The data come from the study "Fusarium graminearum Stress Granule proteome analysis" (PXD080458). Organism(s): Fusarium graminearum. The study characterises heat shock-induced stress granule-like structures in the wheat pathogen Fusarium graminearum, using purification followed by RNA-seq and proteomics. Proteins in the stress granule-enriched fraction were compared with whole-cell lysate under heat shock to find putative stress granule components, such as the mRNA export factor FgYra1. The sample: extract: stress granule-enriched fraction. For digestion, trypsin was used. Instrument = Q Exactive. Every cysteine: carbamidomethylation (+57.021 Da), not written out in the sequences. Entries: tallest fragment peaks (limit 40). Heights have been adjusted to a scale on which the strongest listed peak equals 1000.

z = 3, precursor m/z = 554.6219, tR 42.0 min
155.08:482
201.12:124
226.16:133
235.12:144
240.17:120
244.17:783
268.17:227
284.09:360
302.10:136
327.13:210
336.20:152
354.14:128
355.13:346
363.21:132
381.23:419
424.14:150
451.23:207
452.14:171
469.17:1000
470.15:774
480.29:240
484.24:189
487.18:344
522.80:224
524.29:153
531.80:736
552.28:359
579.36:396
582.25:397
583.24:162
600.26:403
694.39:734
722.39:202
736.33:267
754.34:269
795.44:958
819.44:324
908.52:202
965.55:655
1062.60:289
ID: QGDADIPGLTDVVHPK
Probability correct: 0.99
PTMs: none
Bond coverage: 10 of 15
Species: Gibberella zeae
Neutral mass: 1660.844 Da
Order taken from the database: Q1-D5, P15-K16
Ion assignments:
m/z 244.17: y2
m/z 381.23: y3
m/z 480.29: y4
m/z 579.36: y5
m/z 694.39: y6
m/z 795.44: y7
m/z 908.52: y8
m/z 965.55: y9
m/z 1062.60: y10
m/z 531.80: y10 2+
m/z 487.18: b5
m/z 600.26: b6
m/z 754.34: b8
m/z 226.16: y2-H2O
m/z 363.21: y3-H2O
m/z 522.80: y10-H2O 2+
m/z 284.09: b3-NH3
m/z 354.14: b4-H2O
m/z 355.13: b4-NH3
m/z 469.17: b5-H2O
m/z 470.15: b5-NH3
m/z 582.25: b6-H2O
m/z 583.24: b6-NH3
m/z 736.33: b8-H2O
m/z 155.08: internal-PG
m/z 235.12: internal-HP
m/z 268.17: internal-IPG
m/z 302.10: internal-DAD
m/z 336.20: internal-VVH
m/z 451.23: internal-DVVH
m/z 484.24: internal-PGLTD